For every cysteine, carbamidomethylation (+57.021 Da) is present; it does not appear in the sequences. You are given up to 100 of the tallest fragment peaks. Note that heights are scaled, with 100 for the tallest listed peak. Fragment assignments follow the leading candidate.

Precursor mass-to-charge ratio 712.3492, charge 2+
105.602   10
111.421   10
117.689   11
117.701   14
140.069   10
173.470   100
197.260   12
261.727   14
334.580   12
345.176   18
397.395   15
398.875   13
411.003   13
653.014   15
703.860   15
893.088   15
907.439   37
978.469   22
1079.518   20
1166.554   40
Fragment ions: 345.176 = b4+, 907.439 = y8+, 978.469 = y9+, 1079.518 = y10+, 1166.554 = y11+
Peptide: TGVSTASENTIESK (confidence 90%)
Modifications: none
Formula: C57H98N16O26
Monoisotopic mass: 1422.6838 Da
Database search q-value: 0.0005
Protein match: RNA-binding protein (slr1, B6JXA2)
Location: 46-59
Taxon: Schizosaccharomyces japonicus
Neutral mass: 1422.684 Da
Residues the ladder does not order: T1-V3, S7-K14

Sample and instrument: This one is from Schizosaccharomyces japonicus. Sample details: material: vegetative cells; genotype: Pab2-TurboID fusion; treatment: bait: Pab2-TurboID proximity labeling; extract: streptavidin enrichment of biotinylated proteins. The protease here was trypsin. Fragmentation: HCD; instrument: Orbitrap Fusion.